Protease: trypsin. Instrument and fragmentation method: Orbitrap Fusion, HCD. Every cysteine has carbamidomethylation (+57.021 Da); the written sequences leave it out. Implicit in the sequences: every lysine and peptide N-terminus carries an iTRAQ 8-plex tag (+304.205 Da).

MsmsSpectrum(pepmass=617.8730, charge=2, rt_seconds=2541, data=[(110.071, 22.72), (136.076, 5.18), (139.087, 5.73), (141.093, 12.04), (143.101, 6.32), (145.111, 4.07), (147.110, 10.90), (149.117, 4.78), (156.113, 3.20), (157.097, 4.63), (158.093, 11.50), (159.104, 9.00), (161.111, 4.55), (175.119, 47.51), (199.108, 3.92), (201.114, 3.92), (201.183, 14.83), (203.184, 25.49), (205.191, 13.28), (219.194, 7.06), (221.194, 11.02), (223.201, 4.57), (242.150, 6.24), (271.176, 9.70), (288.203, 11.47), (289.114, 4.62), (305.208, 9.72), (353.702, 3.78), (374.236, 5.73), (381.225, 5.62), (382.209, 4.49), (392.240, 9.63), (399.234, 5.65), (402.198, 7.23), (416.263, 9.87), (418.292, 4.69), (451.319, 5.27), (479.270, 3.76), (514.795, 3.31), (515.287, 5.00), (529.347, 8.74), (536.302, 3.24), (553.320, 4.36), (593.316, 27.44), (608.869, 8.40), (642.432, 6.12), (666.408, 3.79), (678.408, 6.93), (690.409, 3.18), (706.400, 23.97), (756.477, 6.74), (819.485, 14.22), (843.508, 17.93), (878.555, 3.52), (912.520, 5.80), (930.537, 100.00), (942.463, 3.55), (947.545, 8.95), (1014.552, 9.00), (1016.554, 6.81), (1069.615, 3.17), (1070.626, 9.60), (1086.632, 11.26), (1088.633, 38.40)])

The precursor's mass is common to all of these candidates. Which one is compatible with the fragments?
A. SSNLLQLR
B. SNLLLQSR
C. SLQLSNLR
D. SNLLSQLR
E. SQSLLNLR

Answer: A
How many b and y ions match? 13 for A, 3 for B, 5 for C, 7 for D and 5 for E.

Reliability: confident
What each peak is:
175.119  y1
288.203  y2
416.263  y3
529.347  y4
642.432  y5
756.477  y6
843.508  y7
392.240  b1
479.270  b2
593.316  b3
706.400  b4
819.485  b5
947.545  b6
158.093  y1-NH3
271.176  y2-NH3
399.234  y3-NH3
930.537  b6-NH3
678.408  a4
608.869  precursor-H2O++
242.150  LQ internal